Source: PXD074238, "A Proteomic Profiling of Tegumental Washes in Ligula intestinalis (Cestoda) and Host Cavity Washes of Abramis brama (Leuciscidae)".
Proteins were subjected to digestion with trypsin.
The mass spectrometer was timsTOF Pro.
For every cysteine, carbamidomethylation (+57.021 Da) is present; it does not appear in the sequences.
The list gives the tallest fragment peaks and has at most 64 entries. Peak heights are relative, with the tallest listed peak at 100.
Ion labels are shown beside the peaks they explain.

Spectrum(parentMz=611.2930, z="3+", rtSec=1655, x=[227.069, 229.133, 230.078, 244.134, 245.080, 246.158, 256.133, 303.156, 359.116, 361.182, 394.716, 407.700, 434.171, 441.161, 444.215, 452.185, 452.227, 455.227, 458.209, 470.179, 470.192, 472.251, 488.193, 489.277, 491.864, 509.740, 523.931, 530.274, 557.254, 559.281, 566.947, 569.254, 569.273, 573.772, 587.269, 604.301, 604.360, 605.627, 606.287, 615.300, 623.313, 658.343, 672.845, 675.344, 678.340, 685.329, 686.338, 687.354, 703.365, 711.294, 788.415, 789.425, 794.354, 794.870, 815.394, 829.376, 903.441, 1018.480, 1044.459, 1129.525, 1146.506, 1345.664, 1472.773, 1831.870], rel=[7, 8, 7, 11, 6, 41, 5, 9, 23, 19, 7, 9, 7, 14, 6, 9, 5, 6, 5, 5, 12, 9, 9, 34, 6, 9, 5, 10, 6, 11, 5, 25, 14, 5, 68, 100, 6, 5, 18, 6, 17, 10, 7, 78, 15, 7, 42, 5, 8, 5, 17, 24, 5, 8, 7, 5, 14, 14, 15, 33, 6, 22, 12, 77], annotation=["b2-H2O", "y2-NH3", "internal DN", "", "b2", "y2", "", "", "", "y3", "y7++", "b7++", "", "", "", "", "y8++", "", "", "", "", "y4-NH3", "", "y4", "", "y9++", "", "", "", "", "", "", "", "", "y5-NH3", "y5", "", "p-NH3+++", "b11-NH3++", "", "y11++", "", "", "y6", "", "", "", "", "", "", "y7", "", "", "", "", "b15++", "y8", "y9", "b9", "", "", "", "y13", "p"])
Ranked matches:
* [+27.9949]-SEDNIVKDDLADKDAR [85%]
* other [15%]
Modifications: formylation on the N-terminus | Elemental formula: C74H122N22O32 | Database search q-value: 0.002 | Residues whose order the peaks leave open: S1-E2, N4-I5, V6-K7